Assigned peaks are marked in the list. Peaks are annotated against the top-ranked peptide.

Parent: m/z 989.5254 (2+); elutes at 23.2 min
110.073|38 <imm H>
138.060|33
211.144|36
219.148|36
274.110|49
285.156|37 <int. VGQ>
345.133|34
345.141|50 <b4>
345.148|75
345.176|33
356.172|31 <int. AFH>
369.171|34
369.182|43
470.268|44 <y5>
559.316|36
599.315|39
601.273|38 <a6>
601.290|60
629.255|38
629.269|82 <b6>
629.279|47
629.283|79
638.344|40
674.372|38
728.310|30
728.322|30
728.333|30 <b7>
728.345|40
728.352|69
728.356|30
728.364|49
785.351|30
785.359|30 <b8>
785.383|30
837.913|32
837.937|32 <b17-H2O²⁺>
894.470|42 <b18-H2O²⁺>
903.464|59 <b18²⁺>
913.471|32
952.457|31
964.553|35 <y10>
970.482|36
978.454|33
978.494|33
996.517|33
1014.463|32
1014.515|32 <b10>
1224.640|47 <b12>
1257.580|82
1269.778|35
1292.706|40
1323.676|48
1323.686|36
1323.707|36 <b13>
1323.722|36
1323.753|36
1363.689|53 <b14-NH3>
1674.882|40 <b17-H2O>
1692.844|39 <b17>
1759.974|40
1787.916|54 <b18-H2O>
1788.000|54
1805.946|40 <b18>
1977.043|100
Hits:
  SGEAFHVGKTPIVGQPSIPG 0.99
Molecular formula: C89H140N24O27; Theoretical neutral mass: 1977.0320 Da; Matched intensity: 33%; Bond coverage: 10 of 19; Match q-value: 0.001; Taxon: Bos taurus; Precursor neutral mass: 1977.036 Da; Stretches of unproven order: S1-A4, F5-H6, K9-T10, P11-I12, G14-Q15, P16-S17, P19-G20

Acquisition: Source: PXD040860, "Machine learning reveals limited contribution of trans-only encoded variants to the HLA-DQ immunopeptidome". The sample analysed here came from Homo sapiens. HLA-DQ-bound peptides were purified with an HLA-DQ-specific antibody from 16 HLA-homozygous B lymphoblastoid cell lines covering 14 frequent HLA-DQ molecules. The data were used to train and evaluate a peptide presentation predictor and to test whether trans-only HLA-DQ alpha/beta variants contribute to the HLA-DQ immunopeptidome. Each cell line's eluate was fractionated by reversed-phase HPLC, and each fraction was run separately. Sample conditions: run type: fraction series; strain: IHW09043; material: HLA-homozygous B lymphoblastoid cells; medium: RPMI with 15% fetal bovine serum and sodium pyruvate; extract: HLA-DQ-bound peptides (SPVL3 antibody affinity eluate); fraction: RP-HPLC fraction 21. The peptides under study were measured in the absence of a protease digestion step. Acquisition instrument: TripleTOF 5600.